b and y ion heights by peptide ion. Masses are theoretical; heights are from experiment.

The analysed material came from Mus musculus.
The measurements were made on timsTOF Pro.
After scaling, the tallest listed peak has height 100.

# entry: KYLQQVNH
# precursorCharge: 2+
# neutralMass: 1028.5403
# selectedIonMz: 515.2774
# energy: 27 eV
ProductMz | Abund (%) | Ion
:-: | :-: | :-:
369.1881 | 45 | y3+
405.2496 | 33 | b3+
497.2467 | 51 | y4+
533.3082 | 24 | b4+
625.3052 | 43 | y5+
661.3668 | 21 | b5+
738.3893 | 46 | y6+
760.4352 | 32 | b6+
874.4781 | 34 | b7+
901.4526 | 100 | y7+

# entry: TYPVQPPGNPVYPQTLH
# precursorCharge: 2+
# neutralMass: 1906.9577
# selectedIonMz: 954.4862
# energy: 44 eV
ProductMz | Abund (%) | Ion
:-: | :-: | :-:
362.1711 | 33 | b3+
370.2085 | 25 | y3+
461.2395 | 17 | b4+
498.2671 | 36 | y4+
589.2980 | 16 | b5+
595.3198 | 100 | y5+
686.3508 | 30 | b6+
758.3832 | 52 | y6+
857.4516 | 27 | y7+
954.4680 | 46 | b9+
954.5043 | 41 | y8+

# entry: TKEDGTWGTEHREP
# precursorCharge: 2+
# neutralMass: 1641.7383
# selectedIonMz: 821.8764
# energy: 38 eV
ProductMz | Abund (%) | Ion
:-: | :-: | :-:
359.1925 | 79 | b3+
474.2195 | 75 | b4+
538.2732 | 44 | y4+
768.3635 | 42 | y6+
818.3679 | 73 | b7+
825.3849 | 68 | y7+
1011.4643 | 100 | y8+

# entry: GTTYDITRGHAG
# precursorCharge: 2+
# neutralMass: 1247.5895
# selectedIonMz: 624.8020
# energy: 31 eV
ProductMz | Abund (%) | Ion
:-: | :-: | :-:
341.1568 | 28 | y4+
423.1874 | 29 | b4+
497.2579 | 18 | y5+
538.2144 | 17 | b5+
598.3056 | 39 | y6+
651.2985 | 21 | b6+
711.3896 | 69 | y7+
826.4166 | 100 | y8+
908.4472 | 42 | b8+
965.4687 | 19 | b9+
989.4799 | 48 | y9+
1090.5276 | 22 | y10+
1102.5276 | 19 | b10+

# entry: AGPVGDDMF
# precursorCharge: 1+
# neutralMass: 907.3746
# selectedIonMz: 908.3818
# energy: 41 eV
ProductMz | Abund (%) | Ion
:-: | :-: | :-:
382.2085 | 52 | b5+
497.2354 | 66 | b6+
584.2021 | 100 | y5+
612.2624 | 49 | b7+
683.2705 | 66 | y6+
743.3029 | 66 | b8+
780.3232 | 78 | y7+
837.3447 | 44 | y8+

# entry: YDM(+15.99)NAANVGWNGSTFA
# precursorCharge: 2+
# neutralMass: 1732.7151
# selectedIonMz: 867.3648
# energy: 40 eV
ProductMz | Abund (%) | Ion
:-: | :-: | :-:
611.2130 | 55 | b5+
682.2501 | 58 | b6+
782.3468 | 45 | y7+
796.2930 | 100 | b7+
839.3682 | 73 | y8+
895.3615 | 99 | b8+
938.4366 | 58 | y9+
1052.4796 | 75 | y10+

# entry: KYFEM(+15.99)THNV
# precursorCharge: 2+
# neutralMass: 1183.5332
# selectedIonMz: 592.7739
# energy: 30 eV
ProductMz | Abund (%) | Ion
:-: | :-: | :-:
369.1881 | 33 | y3+
439.2340 | 43 | b3+
568.2766 | 21 | b4+
617.2712 | 29 | y5+
715.3120 | 24 | b5+
746.3138 | 69 | y6+
816.3597 | 32 | b6+
893.3822 | 100 | y7+
953.4186 | 36 | b7+
1056.4456 | 45 | y8+
1067.4615 | 5 | b8+

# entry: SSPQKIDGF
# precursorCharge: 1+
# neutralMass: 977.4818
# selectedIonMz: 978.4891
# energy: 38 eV
ProductMz | Abund (%) | Ion
:-: | :-: | :-:
579.3137 | 100 | y5+
641.3617 | 45 | b6+
756.3887 | 76 | b7+
804.4250 | 73 | y7+
813.4101 | 32 | b8+

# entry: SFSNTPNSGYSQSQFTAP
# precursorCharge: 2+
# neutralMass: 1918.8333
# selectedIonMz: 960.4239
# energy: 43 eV
ProductMz | Abund (%) | Ion
:-: | :-: | :-:
322.1397 | 68 | b3+
435.2238 | 100 | y4+
436.1827 | 54 | b4+
537.2303 | 69 | b5+
563.2824 | 48 | y5+
634.2831 | 44 | b6+
748.3260 | 19 | b7+
835.3581 | 58 | b8+
865.4050 | 28 | y8+
892.3795 | 20 | b9+
1028.4684 | 61 | y9+
1055.4429 | 21 | b10+

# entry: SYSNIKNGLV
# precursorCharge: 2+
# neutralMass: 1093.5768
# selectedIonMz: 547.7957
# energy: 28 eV
ProductMz | Abund (%) | Ion
:-: | :-: | :-:
338.1347 | 10 | b3+
452.1776 | 87 | b4+
530.3297 | 79 | y5+
565.2617 | 55 | b5+
643.4138 | 66 | y6+
693.3566 | 48 | b6+
757.4567 | 36 | y7+
807.3995 | 46 | b7+
844.4887 | 100 | y8+
864.4210 | 47 | b8+
977.5051 | 60 | b9+

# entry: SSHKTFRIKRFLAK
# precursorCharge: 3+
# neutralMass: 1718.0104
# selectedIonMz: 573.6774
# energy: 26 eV
ProductMz | Abund (%) | Ion
:-: | :-: | :-:
312.1302 | 47 | b3+
440.2252 | 83 | b4+
516.3455 | 44 | y8++
541.2729 | 90 | b5+
640.4035 | 64 | y10++
704.4510 | 83 | y11++
772.9805 | 100 | y12++
786.9597 | 62 | b13++
875.5825 | 44 | y7+